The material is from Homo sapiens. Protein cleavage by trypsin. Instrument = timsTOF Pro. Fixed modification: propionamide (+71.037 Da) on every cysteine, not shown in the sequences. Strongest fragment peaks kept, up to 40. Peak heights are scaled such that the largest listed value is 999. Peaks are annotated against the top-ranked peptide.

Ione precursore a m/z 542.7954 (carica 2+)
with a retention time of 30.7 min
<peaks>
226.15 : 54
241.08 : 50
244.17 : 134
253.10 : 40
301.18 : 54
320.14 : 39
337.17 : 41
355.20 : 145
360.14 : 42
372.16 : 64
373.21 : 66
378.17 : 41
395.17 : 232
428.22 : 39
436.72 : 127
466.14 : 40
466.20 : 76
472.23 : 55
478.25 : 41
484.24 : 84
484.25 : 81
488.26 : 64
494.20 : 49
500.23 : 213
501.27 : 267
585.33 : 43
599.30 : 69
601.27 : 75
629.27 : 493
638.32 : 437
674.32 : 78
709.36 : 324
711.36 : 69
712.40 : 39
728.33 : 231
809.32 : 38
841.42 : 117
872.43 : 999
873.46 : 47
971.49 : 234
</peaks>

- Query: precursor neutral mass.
  Subtract 1.00728 from the m/z and multiply the result by 2: 1083.576 Da.

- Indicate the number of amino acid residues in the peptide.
  The peptide has 9 residues.

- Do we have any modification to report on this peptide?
  No, nothing to report.

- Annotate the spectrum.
  244.17: y2 +PK, 373.21: y3 +E, 501.27: y4 +Q, 638.32: y5 +H, 709.36: y6 +A, 872.43: y7 +Y, 436.72: y7 2+, 971.49: y8 +V, 841.42: b7, 226.15: y2-H2O, 355.20: y3-H2O, 484.24: y4-NH3, 372.16: int(YAH), 395.17: int(HQE), 500.23: int(YAHQ)

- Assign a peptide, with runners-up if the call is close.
  IVYAHQEPK
Confidence in the match: 99%

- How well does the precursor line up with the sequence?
  Calculated m/z 542.7929 implies an error of +4.6 ppm.